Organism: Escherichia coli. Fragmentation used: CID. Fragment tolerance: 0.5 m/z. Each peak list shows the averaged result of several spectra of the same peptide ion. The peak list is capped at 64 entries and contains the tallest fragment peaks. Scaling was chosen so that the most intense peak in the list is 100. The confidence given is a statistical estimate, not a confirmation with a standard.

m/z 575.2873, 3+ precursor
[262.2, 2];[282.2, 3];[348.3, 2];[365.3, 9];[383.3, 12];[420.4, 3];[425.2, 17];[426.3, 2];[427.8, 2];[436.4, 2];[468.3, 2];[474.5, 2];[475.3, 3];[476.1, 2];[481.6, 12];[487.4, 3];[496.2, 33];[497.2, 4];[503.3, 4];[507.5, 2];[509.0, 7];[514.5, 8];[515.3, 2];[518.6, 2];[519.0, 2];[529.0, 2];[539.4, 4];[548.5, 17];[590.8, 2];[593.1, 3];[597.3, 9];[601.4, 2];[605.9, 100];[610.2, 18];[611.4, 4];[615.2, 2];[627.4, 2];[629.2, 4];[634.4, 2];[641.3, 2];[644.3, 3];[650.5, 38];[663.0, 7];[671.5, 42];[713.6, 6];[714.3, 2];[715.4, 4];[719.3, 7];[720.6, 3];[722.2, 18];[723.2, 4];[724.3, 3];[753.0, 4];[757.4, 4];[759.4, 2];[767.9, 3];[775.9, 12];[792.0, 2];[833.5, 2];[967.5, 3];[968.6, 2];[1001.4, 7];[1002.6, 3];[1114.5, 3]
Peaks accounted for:
- 262.2: y2
- 282.2: b3
- 383.3: b4
- 425.2: y3
- 426.3: y3 isotope
- 481.6: y12+++
- 496.2: y4
- 514.5: y13+++
- 548.5: y9++
- 597.3: y10-NH3++ or y10-H2O++
- 605.9: y10++
- 610.2: y5
- 629.2: b6
- 650.5: b12++
- 671.5: y11++
- 722.2: y12++
- 757.4: b7
- 967.5: y8
- 968.6: y8 isotope
- 1001.4: b9
- 1002.6: b9 isotope
- 1114.5: b10
Proposed peptides:
- Q[Gln->pyro-Glu]AVTMDKPFLNAYSR (confidence 99%)
Modifications: cyclisation to pyroglutamate on Q1
Elemental formula: C77H118N20O23S
Explained intensity: 71%
Backbone bonds with an ion: 11 of 14
Source protein: Malate synthase A (aceB, P08997)
Residues: 299-313
Order taken from the database: Q1-A2, P8-F9, S14-R15